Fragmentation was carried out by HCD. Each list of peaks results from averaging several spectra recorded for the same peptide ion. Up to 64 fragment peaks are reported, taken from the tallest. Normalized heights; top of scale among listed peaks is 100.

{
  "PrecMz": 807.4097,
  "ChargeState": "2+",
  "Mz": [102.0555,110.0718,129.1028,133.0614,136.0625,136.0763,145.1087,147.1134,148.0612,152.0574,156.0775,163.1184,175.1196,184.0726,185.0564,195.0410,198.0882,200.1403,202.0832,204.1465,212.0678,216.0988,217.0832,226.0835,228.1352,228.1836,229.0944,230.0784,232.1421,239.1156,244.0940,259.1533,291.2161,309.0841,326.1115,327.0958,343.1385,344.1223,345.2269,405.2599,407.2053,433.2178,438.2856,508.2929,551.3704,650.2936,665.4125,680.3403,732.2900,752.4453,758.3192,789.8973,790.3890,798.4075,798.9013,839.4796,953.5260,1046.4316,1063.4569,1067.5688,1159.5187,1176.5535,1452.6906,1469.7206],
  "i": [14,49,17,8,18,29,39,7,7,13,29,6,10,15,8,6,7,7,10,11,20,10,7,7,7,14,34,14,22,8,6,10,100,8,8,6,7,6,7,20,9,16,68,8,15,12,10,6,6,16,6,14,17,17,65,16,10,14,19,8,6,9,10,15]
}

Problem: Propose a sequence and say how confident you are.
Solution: [iTRAQ4plex]-SSNNNNSSNIFK[iTRAQ4plex] - firm, 99%

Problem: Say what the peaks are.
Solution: y1 = 291.22 | y2 = 438.29 | p-NH3^2+ = 798.90 | whole tag = 145.11 | int NN = 229.09 | b1 = 232.14 | b9 = 1063.46 | p-H2O^2+ = 798.41 | b3 = 433.22 | y6 = 839.48 | y5 = 752.45 | int SN-H2O = 184.07 | y3 = 551.37 | b9-NH3 = 1046.43 | a1 = 204.15 | y4 = 665.41 | int SN = 202.08 | y7 = 953.53 | b10 = 1176.55 | y8 = 1067.57 | int NI-CO = 200.14 | int NI = 228.14 | int NNN = 343.14 | b6-NH3 = 758.32 | b10-NH3 = 1159.52

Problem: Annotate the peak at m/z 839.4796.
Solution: The identity of the m/z 839.4796 peak is y6: the last 6 residues (SSNIFK), charge 1+.

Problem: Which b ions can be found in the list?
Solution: b1, b3, b9 and b10.

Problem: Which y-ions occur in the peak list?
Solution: y1, y2, y3, y4, y5, y6, y7 and y8.